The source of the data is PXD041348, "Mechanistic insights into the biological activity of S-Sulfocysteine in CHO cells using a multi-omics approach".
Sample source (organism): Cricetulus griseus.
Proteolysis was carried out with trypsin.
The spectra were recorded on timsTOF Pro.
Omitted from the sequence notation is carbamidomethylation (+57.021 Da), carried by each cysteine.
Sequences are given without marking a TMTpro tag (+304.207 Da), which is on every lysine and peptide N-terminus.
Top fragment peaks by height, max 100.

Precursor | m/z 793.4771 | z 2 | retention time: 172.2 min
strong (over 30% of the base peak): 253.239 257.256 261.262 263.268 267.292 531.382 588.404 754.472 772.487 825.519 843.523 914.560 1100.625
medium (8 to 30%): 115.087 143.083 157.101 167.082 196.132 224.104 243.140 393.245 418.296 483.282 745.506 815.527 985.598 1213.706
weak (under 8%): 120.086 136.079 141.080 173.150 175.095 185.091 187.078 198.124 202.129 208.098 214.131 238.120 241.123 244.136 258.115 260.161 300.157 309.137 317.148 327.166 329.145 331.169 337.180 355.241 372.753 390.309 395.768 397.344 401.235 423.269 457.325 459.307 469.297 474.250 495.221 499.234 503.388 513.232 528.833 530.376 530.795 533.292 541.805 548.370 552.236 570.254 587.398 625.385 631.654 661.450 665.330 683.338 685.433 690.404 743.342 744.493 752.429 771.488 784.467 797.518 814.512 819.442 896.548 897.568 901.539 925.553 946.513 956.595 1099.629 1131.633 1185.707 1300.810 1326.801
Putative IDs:
1. LLGPSAAADILQL, 0.99
Modifications: only the fixed ones; Calculated monoisotopic mass: 1584.9411 Da; Mass error: -0.9 ppm; Share of listed intensity explained: 53%; Cleavages seen: 10 of 12; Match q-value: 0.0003; Stretches of unproven order: P4-S5, Q12-L13
Labelled peaks:
  115.087 AA-28 internal
  143.083 AA internal
  167.082 PS-18 internal
  185.091 PS internal
  260.161 y2
  300.157 ADI internal
  327.166 PSAA internal
  329.145 AAAD internal
  418.296 b1
  469.297 y4-17
  503.388 a2
  513.232 PSAAAD internal
  531.382 b2
  588.404 b3
  744.493 a5
  754.472 b5-18
  772.487 b5
  784.467 prec-18^2+
  815.527 a6
  825.519 b6-18
  843.523 b6
  896.548 b7-18
  914.560 b7
  985.598 b8
  1100.625 b9
  1185.707 a10
  1213.706 b10
  1326.801 b11